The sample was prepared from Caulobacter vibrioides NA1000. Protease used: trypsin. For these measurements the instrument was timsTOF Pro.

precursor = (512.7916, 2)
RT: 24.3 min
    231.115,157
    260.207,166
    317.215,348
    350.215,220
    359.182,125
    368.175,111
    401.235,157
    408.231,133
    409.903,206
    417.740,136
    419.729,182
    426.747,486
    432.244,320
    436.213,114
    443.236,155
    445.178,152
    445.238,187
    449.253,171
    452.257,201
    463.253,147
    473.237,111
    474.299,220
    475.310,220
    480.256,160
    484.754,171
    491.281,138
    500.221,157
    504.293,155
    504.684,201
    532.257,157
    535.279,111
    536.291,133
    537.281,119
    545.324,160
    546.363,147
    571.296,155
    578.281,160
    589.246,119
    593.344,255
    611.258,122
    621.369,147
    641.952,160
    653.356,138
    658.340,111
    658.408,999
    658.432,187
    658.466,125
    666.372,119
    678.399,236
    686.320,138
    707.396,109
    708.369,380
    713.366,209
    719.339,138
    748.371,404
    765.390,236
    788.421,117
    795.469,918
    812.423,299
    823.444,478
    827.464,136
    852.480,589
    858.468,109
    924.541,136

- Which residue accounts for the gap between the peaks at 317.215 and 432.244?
  The step is 115.029; aspartate (D) has residue mass 115.027 and matches it.

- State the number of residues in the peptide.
  10 amino acid residues.

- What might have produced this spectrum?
  TAGHLIDGLK [very high, 99%]

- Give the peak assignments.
  317.215 y3+
432.244 y4+
545.324 y5+
658.408 y6+
795.469 y7+
852.480 y8+
426.747 y8++
480.256 b5+
593.344 b6+
708.369 b7+
765.390 b8+
417.740 y8-H2O++
452.257 a5+